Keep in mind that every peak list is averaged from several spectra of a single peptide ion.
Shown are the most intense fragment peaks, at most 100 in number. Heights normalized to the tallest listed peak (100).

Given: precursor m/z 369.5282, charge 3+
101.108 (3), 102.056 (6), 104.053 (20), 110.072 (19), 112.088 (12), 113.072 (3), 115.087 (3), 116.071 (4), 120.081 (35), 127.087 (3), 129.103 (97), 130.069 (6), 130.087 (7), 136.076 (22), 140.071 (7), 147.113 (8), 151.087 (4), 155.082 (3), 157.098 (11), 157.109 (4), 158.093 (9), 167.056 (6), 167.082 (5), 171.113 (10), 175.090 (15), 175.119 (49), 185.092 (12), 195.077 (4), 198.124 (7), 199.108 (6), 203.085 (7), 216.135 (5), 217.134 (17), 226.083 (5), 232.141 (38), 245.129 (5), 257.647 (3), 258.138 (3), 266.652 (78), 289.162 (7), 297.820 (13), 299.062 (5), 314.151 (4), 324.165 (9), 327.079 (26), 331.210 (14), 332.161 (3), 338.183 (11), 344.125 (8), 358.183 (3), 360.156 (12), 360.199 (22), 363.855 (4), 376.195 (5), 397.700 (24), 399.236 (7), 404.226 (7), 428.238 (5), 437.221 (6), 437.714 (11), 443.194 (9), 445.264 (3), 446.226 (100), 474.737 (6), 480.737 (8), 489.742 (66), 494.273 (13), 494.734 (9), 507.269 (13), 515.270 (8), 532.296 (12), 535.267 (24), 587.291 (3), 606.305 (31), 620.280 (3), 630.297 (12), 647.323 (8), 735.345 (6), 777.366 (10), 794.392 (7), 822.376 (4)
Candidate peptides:
1. KSPFDSGGRR (99%)
Calculated mass: 1105.5629 Da; Explained intensity: 53%
Marked peaks:
446.226,y8²⁺
266.652,y5²⁺
489.742,y9²⁺
175.119,y1
120.081,imm. F
397.700,y7²⁺
217.134,int(PF-CO)
297.820,y8³⁺
630.297,y6-NH3
532.296,y5
360.156,int(PFD)
185.092,int(SP)
112.088,imm. R-NH3
437.714,y8-NH3²⁺
157.098,b3²⁺
777.366,y7-NH3
324.165,y6²⁺
158.093,y1-NH3
647.323,y6
515.270,y5-NH3
480.737,y9-H2O²⁺
794.392,y7
198.124,b2-H2O
437.221,y8-H2O²⁺
199.108,b2-NH3
167.082,int(SP-H2O)
428.238,y4-NH3
216.135,b2
245.129,int(PF)
314.151,int(SPF-H2O)
157.109,y1-H2O
363.855,parent-NH3³⁺
358.183,int(SGGR)
445.264,y4
258.138,y5-NH3²⁺
101.108,a1
257.647,y5-H2O²⁺
332.161,int(SPF)

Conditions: Taxonomy: Escherichia coli. Frag. method: HCD.